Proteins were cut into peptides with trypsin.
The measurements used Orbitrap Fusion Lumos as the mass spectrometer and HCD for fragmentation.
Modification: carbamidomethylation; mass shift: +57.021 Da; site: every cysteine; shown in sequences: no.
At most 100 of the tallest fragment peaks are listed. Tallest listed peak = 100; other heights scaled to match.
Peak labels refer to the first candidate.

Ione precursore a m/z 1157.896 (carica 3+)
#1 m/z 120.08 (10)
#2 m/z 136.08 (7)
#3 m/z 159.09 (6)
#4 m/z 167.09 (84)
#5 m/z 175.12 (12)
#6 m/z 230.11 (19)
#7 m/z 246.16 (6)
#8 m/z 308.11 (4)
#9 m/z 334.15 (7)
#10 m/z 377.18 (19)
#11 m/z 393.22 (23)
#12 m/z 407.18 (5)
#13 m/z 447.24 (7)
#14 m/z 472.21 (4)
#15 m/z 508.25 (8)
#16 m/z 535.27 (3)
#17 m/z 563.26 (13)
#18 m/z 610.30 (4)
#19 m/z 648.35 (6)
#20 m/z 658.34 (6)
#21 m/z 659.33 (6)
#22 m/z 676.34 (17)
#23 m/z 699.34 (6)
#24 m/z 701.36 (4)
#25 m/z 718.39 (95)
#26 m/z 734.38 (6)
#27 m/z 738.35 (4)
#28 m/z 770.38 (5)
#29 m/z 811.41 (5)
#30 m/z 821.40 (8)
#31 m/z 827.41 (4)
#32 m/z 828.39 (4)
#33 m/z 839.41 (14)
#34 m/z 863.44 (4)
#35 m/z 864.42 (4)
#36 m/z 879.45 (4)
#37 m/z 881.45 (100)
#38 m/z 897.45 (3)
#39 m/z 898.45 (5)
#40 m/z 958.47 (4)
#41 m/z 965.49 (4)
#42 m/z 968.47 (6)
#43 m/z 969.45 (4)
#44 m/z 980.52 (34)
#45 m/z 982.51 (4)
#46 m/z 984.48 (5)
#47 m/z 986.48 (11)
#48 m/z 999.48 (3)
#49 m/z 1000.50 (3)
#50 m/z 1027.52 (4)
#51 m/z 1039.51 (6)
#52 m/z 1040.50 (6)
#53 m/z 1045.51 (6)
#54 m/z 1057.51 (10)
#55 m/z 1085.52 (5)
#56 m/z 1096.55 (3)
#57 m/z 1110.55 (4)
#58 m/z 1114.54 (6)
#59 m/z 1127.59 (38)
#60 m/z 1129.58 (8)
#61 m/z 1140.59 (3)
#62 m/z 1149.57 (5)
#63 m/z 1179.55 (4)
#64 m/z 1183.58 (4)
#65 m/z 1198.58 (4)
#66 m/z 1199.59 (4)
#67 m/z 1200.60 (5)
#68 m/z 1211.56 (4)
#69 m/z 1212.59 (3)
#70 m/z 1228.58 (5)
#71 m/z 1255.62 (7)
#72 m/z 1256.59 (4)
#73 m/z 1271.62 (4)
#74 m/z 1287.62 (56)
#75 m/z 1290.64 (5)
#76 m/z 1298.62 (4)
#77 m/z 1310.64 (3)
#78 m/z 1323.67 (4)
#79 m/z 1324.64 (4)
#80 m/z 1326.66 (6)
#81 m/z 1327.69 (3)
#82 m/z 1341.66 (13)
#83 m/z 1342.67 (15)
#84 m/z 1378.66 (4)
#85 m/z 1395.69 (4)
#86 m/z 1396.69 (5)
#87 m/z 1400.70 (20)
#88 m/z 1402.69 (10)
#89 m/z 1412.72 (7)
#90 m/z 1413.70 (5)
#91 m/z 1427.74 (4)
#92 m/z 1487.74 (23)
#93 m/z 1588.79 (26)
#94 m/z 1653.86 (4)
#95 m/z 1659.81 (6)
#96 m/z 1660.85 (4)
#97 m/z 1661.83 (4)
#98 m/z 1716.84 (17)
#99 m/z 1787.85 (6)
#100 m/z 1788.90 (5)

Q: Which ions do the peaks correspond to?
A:
175.12	y1+ +R
246.16	y2+ +A
393.22	y3+ +F
508.25	y4+ +D
718.39	y6+ +PL
881.45	y7+ +Y
980.52	y8+ +V
1127.59	y9+ +F
1287.62	y10+ +C
1400.70	y11+ +L
1487.74	y12+ +S
1588.79	y13+ +T
1659.81	y14+ +A
1716.84	y15+ +G
958.47	y18++ +GAA
230.11	b2+ +TQ
377.18	b3+ +F
563.26	b4+ +W
676.34	b5+ +L
839.41	b6+ +Y
986.48	b7+ +F
1057.51	b8+ +A
1114.54	b9+ +G
1228.58	b10+ +N
1341.66	b11+ +L
701.36	y6-NH3+
863.44	y7-H2O+
864.42	y7-NH3+
658.34	b5-H2O+
821.40	b6-H2O+
968.47	b7-H2O+
969.45	b7-NH3+
1039.51	b8-H2O+
1324.64	b11-NH3+
535.27	a4+
648.35	a5+
308.11	CF internal
334.15	FW internal
407.18	CFV internal
447.24	FWL internal
610.30	FWLY internal
120.08	imm(F)
136.08	imm(Y)
159.09	imm(W)
1342.67	b11+ isotope

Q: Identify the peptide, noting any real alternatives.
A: TQFWLYFAGNLASGGAAGATSLCFVYPLDFAR
Certainty: confident
Other candidates: n/a

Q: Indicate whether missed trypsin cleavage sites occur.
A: No missed cleavages.

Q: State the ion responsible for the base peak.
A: The signal at m/z 881.45 is annotated y7+: the last 7 residues (YPLDFAR), charge 1+.